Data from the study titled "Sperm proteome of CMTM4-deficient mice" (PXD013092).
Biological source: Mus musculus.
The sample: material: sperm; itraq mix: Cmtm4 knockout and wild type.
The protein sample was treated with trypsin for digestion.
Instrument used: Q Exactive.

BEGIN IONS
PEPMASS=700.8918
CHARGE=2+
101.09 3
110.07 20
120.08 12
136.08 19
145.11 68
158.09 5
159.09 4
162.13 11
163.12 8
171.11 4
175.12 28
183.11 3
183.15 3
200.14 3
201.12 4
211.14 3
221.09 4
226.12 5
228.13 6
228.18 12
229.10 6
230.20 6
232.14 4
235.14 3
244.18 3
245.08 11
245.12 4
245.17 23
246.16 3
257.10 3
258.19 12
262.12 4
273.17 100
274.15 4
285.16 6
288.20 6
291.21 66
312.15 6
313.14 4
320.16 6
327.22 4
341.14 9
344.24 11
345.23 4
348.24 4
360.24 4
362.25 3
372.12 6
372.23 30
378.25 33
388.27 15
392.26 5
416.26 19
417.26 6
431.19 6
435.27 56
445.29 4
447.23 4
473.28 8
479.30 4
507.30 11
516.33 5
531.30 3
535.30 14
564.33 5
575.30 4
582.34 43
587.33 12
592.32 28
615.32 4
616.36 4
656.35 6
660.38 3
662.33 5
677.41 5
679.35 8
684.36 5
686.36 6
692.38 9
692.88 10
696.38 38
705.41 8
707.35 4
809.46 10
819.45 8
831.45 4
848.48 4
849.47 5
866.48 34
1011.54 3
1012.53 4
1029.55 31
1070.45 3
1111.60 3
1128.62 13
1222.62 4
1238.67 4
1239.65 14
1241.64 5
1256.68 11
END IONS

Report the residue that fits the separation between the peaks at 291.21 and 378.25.
The interval measures 87.04 and matches serine (S), residue mass 87.03.

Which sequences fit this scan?
1. (itraq4)-QVYGLNFGSK(itraq4) (99%)

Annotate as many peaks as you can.
291.21 y1+, 378.25 y2+, 435.27 y3+, 582.34 y4+, 696.38 y5+, 809.46 y6+, 866.48 y7+, 1029.55 y8+, 1128.62 y9+, 273.17 b1+, 372.23 b2+, 535.30 b3+, 592.32 b4+, 705.41 b5+, 819.45 b6+, 360.24 y2-H2O+, 417.26 y3-H2O+, 564.33 y4-H2O+, 679.35 y5-NH3+, 848.48 y7-H2O+, 1011.54 y8-H2O+, 575.30 b4-NH3+, 245.17 a1+, 344.24 a2+, 507.30 a3+, 677.41 a5+, 692.38 precursor-NH3++, 171.11 internal GL, 200.14 internal LN-CO, 221.09 internal YG, 228.13 internal LN, 262.12 internal NF, 285.16 internal GLN, 320.16 internal VYG, 120.08 imm(F), 136.08 imm(Y), 145.11 tag ion, 692.88 precursor-NH3++ isotope, 1012.53 y8-H2O+ isotope